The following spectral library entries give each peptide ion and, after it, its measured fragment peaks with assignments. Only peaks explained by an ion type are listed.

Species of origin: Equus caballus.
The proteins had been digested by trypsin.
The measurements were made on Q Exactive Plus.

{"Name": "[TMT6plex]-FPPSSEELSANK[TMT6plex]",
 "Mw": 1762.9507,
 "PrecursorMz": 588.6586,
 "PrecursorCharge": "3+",
 "mz": [102.055,120.081,230.170,349.244,376.275,377.238,561.355,648.388,658.375,727.394,745.405,761.473,874.450,1003.490],
 "i": [21,8,100,8,47,23,13,17,8,5,6,4,9,10],
 "ann": ["imm. E","imm. F","cleaved tag","a1","y1","b1","y3","y4","b4","b5-H2O","b5","y5","b6","b7"]}
ID confidence: confident

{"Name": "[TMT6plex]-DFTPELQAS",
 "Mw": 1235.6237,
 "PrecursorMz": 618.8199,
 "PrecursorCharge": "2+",
 "mz": [101.071,102.055,106.050,120.081,230.170,287.136,345.196,492.263,575.297,593.312,791.416,819.408,932.494],
 "i": [21,17,6,100,78,9,11,15,6,36,13,56,8],
 "ann": ["imm. Q","imm. E","y1","imm. F","cleaved tag","y3-H2O","b1","b2","b3-H2O","b3","a5","b5","b6"]}
ID confidence: confident

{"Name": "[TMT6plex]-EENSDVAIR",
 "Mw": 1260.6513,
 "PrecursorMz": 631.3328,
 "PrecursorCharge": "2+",
 "mz": [102.055,112.087,158.092,175.119,230.170,271.176,288.202,331.217,342.213,359.208,458.308,488.255,574.301,622.331,804.357,903.430,974.460],
 "i": [4,7,16,78,100,15,7,14,6,18,68,12,4,11,80,29,25],
 "ann": ["imm. E","imm. R-NH3","y1-NH3","y1","cleaved tag","y2-NH3","y2","a1","y3-NH3","b1","y4","b2","a3","parent-H2O++","b5","b6","b7"]}
ID confidence: confident